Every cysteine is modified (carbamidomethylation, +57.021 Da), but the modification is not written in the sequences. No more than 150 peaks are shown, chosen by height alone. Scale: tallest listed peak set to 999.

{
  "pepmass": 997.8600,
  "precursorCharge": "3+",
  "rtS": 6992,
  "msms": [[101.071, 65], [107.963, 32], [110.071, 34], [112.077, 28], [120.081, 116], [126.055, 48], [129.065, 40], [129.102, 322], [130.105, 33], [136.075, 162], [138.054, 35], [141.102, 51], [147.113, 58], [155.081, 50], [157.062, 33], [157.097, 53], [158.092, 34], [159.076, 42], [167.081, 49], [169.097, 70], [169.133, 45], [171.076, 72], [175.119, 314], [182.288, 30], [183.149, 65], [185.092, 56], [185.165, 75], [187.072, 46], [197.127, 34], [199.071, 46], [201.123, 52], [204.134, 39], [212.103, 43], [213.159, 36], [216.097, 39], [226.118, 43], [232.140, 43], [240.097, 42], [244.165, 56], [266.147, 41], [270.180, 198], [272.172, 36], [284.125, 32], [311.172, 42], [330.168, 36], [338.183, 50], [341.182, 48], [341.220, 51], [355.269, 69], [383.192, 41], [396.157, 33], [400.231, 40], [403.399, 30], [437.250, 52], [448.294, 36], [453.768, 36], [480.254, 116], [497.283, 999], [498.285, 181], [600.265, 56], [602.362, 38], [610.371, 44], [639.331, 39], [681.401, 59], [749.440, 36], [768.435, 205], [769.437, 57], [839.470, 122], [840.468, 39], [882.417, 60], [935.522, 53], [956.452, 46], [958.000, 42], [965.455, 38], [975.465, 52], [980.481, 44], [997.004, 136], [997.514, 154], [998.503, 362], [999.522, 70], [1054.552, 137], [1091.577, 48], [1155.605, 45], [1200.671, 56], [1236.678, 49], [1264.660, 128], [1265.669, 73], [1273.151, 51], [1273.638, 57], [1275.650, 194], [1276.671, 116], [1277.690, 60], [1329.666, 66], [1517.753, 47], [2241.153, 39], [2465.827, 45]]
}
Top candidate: VLGLPSRM(ox)EPPAPLSTSSTSQASALPPAGR - 0.99
Modifications: oxidation on M8
Chemical formula: C128H215N37O43S
Monoisotopic mass: 2990.5495 Da
Precursor mass error: +2.9 ppm
Matched intensity: 51%
Protein match: MICAL-like protein 2 (MICALL2, Q8IY33)
Species: Homo sapiens
Measured neutral mass: 2990.558 Da
Ion assignments: 175.119 is y1, 232.140 is y2, 400.231 is y4, 497.283 is y5, 610.371 is y6, 681.401 is y7, 768.435 is y8, 839.470 is y9, 1054.552 is y11, 1155.605 is y12, 1329.666 is y14, 1517.753 is y16, 213.159 is b2, 270.180 is b3, 999.522 is b9, 1264.660 is b12, 158.092 is y1-NH3, 480.254 is y5-NH3, 935.522 is b9-CH4SO, 1200.671 is b12-CH4SO, 185.165 is a2, 1236.678 is a12, 129.065 is internal-AG, 141.102 is internal-PA-CO, 157.097 is internal-PS-CO, 159.076 is internal-AS, 167.081 is internal-PS-H2O, 169.097 is internal-PA, 185.092 is internal-PS, 201.123 is internal-LS, 216.097 is internal-SQ, 226.118 is internal-PAG, 266.147 is internal-PPA, 101.071 is Q immonium, 498.285 is y5 isotope, 769.437 is y8 isotope, 840.468 is y9 isotope, 1265.669 is b12 isotope

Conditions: Organism(s): Homo sapiens. Protein cleavage by trypsin. Fragmentation: HCD.